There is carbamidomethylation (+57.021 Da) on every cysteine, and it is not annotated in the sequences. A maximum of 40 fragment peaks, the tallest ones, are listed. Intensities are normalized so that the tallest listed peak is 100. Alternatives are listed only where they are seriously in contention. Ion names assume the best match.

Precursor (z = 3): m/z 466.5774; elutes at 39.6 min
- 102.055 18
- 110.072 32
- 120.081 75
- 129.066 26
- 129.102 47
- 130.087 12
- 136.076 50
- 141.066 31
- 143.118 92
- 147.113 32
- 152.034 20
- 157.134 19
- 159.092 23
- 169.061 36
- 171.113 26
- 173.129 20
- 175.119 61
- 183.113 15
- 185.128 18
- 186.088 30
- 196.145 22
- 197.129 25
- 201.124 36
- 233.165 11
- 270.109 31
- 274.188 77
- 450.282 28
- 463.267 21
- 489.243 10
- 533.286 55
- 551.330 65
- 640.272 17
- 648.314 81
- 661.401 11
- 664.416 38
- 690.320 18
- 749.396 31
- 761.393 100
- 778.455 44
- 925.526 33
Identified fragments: 147.113: y1 +K, 450.282: y3 +FR, 551.330: y4 +T, 664.416: y5 +L, 778.455: y6 +N, 925.526: y7 +F, 463.267: y7++, 186.088: b2 +GQ, 129.102: y1-H2O, 130.087: y1-NH3, 169.061: b2-NH3, 102.055: Imm-E, 120.081: Imm-F
Sequence: GQGTEFNLTFRK
Probability correct: 99%
Modifications: none
Chemical formula: C62H96N18O19
Precursor mass error: +0.3 ppm
Intensity explained: 33%
Cleavages seen: 7 of 11
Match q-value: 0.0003
Species: Homo sapiens
Residues the ladder does not order: G1-Q2, G3-E5, F10-R11

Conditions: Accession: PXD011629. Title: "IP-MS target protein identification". Sample details: material: SDS-PAGE gel band of immunoprecipitate; treatment: immunoprecipitation with monoclonal antibody; extract: antibody pull-down, in-gel digest. Enzymatic digestion was performed using trypsin. The fragmentation method was HCD.